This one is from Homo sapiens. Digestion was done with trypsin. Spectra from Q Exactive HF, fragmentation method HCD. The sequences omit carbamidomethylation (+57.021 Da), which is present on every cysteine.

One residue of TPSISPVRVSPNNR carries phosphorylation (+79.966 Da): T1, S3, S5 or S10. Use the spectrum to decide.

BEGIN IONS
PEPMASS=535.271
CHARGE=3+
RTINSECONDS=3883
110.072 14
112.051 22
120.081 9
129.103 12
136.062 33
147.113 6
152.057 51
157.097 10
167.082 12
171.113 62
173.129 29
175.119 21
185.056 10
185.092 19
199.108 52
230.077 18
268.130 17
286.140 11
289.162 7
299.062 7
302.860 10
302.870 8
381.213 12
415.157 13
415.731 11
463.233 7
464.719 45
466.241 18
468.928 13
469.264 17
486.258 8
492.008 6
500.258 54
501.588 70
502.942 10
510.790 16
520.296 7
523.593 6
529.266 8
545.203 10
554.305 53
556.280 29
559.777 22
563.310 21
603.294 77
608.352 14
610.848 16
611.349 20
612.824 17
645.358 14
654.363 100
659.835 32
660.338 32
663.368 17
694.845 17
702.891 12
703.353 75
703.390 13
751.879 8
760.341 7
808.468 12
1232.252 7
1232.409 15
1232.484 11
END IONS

b5 at 486.258 and y9^2 at 559.777 can be matched with the modification on S10, but not with it on S5. Evidence: y9^2 at 559.777, y10^2 at 603.294 and y11^2 at 659.835. Fits S10. Does not fit S3. Checked against b2 at 199.108, y10^2 at 603.294 and y12^2 at 703.353: S10 fits, no fit for T1. site: S10 | peptide: TPSISPVRVS(+79.97)PNNR.

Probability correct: 0.99
Fragment ions: PS-28 internal (157.097) | PS-18 internal (167.082) | a2 (171.113) | y1 (175.119) | PS internal (185.092) | b2 (199.108) | b3-18 (268.130) | b3 (286.140) | y2 (289.162) | b4-18 (381.213) | b5 (486.258) | y4 (500.258) | y13^3 (501.588) | y9-98^2 (510.790) | parent-18^3 (529.266) | y10-98^2 (554.305) | y9^2 (559.777) | y10^2 (603.294) | y11-98^2 (610.848) | y11-98^2 13C (611.349) | y12-98^2 (654.363) | y11^2 (659.835) | y11^2 13C (660.338) | y12-17^2 (694.845) | y13-98^2 (702.891) | y12^2 (703.353) | y13-98^2 13C (703.390) | y13^2 (751.879)